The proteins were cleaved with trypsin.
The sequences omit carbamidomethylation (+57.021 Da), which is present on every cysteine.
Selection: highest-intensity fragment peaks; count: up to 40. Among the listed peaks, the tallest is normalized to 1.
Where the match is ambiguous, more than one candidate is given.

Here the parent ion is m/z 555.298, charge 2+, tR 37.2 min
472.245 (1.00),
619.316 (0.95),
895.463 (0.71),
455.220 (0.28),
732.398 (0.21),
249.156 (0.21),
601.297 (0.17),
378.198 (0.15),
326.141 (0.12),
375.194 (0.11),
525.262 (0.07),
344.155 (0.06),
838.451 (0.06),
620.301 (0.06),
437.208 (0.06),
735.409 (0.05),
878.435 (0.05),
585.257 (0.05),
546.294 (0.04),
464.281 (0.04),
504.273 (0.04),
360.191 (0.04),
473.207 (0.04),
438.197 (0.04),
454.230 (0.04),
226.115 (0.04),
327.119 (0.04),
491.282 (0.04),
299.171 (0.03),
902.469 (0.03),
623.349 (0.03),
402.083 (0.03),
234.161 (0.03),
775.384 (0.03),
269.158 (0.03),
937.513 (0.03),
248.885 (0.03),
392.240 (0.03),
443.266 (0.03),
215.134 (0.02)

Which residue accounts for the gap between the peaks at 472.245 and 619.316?
Here the gap is 147.071, a match for phenylalanine (F) with its residue mass of 147.068.

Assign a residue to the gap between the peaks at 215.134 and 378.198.
The observed gap, 163.064, agrees with the residue mass of tyrosine (Y), 163.063.

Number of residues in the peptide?
The peptide is 9 residues long.

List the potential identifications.
TIYIFPNNK
Certainty: 0.99

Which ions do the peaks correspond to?
215.134 → b2
326.141 → int. PNN
360.191 → b3-H2O
375.194 → y3
378.198 → b3
455.220 → y4-NH3
472.245 → y4
473.207 → int. FPNN
491.282 → b4
546.294 → parent-H2O^2
619.316 → y5
732.398 → y6
735.409 → b6
878.435 → y7-NH3
895.463 → y7

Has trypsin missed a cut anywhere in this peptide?
Zero.

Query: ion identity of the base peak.
Assignment for m/z 472.245: y4, i.e. the last 4 residues (PNNK), charge 1+.

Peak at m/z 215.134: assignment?
m/z 215.134: b2, the first 2 residues (TI), charge 1+.

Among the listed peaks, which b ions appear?
b2, b3, b4 and b6.